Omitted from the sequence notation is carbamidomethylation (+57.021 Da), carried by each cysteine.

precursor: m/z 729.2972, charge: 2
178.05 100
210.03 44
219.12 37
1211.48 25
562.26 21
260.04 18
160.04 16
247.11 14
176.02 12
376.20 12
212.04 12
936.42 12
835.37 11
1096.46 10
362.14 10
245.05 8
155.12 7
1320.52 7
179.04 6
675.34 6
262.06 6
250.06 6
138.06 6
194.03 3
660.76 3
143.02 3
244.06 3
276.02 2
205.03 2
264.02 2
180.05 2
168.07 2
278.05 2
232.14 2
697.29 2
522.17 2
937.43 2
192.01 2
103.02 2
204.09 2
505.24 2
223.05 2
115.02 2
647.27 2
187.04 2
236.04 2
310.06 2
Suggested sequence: M(ox)VDCTCLGEGSGR 99%
Modifications: oxidation on M1
Theoretical neutral mass: 1456.5745 Da
Precursor mass error: +3.7 ppm
Intensity explained: 37%
Observed mass: 1456.580 Da
Cleavage: one end was not made by the enzyme
Peak annotations:
178.05 100 (none)
210.03 44 (none)
219.12 37 (a2)
1211.48 25 (y11)
562.26 21 (y6)
260.04 18 (none)
160.04 16 (none)
247.11 14 (b2)
176.02 12 (none)
376.20 12 (y4)
212.04 12 (none)
936.42 12 (y9)
835.37 11 (y8)
1096.46 10 (y10)
362.14 10 (b3)
245.05 8 (none)
155.12 7 (none)
1320.52 7 (none)
179.04 6 (none)
675.34 6 (y7)
262.06 6 (none)
250.06 6 (none)
138.06 6 (none)
194.03 3 (none)
660.76 3 (none)
143.02 3 (none)
244.06 3 (none)
276.02 2 (none)
205.03 2 (none)
264.02 2 (none)
180.05 2 (none)
168.07 2 (none)
278.05 2 (none)
232.14 2 (y2)
697.29 2 (p-CH4SO++)
522.17 2 (b4)
937.43 2 (none)
192.01 2 (none)
103.02 2 (none)
204.09 2 (none)
505.24 2 (y5)
223.05 2 (none)
115.02 2 (none)
647.27 2 (y12-NH3++)
187.04 2 (none)
236.04 2 (none)
310.06 2 (none)

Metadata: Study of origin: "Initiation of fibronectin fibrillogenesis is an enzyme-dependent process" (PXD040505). In terms of species, the sample is from Homo sapiens. The protein sample was treated with trypsin for digestion. Ions fragmented via HCD.